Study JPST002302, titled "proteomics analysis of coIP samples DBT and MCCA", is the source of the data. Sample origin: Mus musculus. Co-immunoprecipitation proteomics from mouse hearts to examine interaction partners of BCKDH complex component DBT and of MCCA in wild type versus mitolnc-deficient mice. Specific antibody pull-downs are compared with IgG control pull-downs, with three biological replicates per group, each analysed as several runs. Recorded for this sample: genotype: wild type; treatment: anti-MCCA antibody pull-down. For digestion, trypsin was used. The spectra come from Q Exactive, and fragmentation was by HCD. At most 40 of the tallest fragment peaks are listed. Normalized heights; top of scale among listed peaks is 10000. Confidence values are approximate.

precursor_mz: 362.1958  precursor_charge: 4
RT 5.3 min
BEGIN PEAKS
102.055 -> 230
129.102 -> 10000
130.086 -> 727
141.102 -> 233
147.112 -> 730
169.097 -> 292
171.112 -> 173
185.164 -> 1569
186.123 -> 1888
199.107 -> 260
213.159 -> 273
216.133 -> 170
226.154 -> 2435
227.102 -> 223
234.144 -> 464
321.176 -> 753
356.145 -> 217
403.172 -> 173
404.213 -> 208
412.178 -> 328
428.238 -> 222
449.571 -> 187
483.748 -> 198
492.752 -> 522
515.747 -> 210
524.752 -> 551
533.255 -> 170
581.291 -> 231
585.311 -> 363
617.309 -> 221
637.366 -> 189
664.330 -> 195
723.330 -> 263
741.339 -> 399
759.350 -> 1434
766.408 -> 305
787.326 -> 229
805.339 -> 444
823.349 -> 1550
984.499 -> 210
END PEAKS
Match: VLGKPKPEEM(ox)SSK (prob. 99%)
Modified residues: oxidation on M10
Molecular formula: C62H108N16O21S
Calculated monoisotopic mass: 1444.7596 Da
Error: -3.8 ppm
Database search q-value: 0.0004
Taxon: Mus musculus
Precursor neutral mass: 1444.754 Da
Residues whose order the peaks leave open: G3-K4, P5-K6, P7-M10
Peak identities: 129.102 -> y(1)-H2O | 185.164 -> a(2) | 823.349 -> y(7) | 759.350 -> y(7)-CH4SO | 321.176 -> y(3) | 147.112 -> y(1) | 130.086 -> y(1)-NH3 | 524.752 -> y(9)++ | 492.752 -> y(9)-CH4SO++ | 234.144 -> y(2) | 805.339 -> y(7)-H2O | 585.311 -> y(11)-CH4SO++ | 412.178 -> y(7)++ | 213.159 -> b(2) | 581.291 -> PKPEE internal | 102.055 -> immonium E | 617.309 -> y(11)++ | 356.145 -> PEE internal | 515.747 -> y(9)-H2O++ | 984.499 -> y(9)-CH4SO | 404.213 -> y(4)-CH4SO | 449.571 -> y(12)+++ | 403.172 -> y(7)-H2O++ | 533.255 -> y(5)-CH4SO | 216.133 -> y(2)-H2O